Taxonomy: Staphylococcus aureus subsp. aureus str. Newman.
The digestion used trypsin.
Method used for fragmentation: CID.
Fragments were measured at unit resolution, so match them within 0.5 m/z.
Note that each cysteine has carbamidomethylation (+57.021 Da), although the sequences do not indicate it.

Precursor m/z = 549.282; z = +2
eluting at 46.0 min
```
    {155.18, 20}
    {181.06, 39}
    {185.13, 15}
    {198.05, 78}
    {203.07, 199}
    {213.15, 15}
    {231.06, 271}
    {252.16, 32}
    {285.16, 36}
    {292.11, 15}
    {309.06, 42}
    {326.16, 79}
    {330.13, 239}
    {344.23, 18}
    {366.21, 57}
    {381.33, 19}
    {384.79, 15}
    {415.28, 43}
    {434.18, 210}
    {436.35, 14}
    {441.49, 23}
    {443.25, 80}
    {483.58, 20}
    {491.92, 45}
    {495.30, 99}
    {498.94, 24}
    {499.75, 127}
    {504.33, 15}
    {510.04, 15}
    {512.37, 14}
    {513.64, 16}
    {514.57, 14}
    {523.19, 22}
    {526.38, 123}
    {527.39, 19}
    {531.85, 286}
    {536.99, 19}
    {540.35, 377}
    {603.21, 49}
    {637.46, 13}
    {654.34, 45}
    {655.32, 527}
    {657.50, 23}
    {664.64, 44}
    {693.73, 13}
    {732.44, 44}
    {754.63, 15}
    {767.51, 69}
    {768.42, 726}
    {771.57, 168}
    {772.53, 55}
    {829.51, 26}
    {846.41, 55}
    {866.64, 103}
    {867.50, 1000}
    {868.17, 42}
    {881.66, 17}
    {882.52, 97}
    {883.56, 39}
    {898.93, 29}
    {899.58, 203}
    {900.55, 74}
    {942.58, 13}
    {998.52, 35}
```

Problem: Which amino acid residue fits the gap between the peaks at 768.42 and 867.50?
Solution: The match is valine (V): gap 99.08, residue mass 99.07.

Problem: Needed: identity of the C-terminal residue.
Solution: Lysine, i.e. K.

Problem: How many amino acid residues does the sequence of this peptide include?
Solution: 9 residues in total.

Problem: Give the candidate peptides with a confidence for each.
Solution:
1. VMVICENPK(+8.01) | 99%

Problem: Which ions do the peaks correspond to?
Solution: y2 252.16, y3 366.21, y4 495.30, y5 655.32, y6 768.42, y7 867.50, y7++ 434.18, y8 998.52, y8++ 499.75, b2 231.06, b3 330.13, b4 443.25, b5 603.21, b6 732.44, b7 846.41, b7-NH3 829.51, a2 203.07, a4 415.28, precursor-H2O++ 540.35

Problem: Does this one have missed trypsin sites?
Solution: There are none.

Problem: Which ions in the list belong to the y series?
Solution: y2, y3, y4, y5, y6, y7 and y8.

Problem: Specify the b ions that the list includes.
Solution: b2, b3, b4, b5, b6 and b7.

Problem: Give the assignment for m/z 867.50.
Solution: m/z: 867.50 | Ion: y7 | Description: the last 7 residues (VICENPK), charge 1+